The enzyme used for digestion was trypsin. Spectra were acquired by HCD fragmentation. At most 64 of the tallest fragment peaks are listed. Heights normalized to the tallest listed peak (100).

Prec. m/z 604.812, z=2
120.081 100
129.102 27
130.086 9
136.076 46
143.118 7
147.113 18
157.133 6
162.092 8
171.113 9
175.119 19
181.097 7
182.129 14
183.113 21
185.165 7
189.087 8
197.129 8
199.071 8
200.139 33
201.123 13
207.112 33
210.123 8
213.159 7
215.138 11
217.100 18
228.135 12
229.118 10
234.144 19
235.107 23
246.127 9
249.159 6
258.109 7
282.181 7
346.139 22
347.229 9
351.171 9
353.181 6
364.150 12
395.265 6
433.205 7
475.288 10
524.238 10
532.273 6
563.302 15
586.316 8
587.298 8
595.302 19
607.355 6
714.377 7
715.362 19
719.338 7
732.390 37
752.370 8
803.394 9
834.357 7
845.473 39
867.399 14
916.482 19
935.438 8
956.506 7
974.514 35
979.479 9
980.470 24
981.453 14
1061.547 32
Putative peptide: FSELQEQLSK (near certain)
Modified residues: none; Theoretical neutral mass: 1207.6085 Da; Share of listed intensity explained: 54%; Backbone bonds with an ion: 8 of 9; Observed mass: 1207.609 Da; Order taken from the database: Q5-E6
Fragment matches:
  120.08 imm F
  845.47 y7
  732.39 y6
  974.51 y8
  207.11 a2
  1061.55 y9
  129.10 y1-H2O
  235.11 b2
  346.14 b3-H2O
  183.11 internal LS-H2O
  234.14 y2
  715.36 y6-NH3
  217.10 b2-H2O
  147.11 y1
  201.12 internal LS
  364.15 b3
  475.29 y4
  130.09 y1-NH3
  347.23 y3
  587.30 y5-NH3
  586.32 y5-H2O
  956.51 y8-H2O
  714.38 y6-H2O
  258.11 internal QE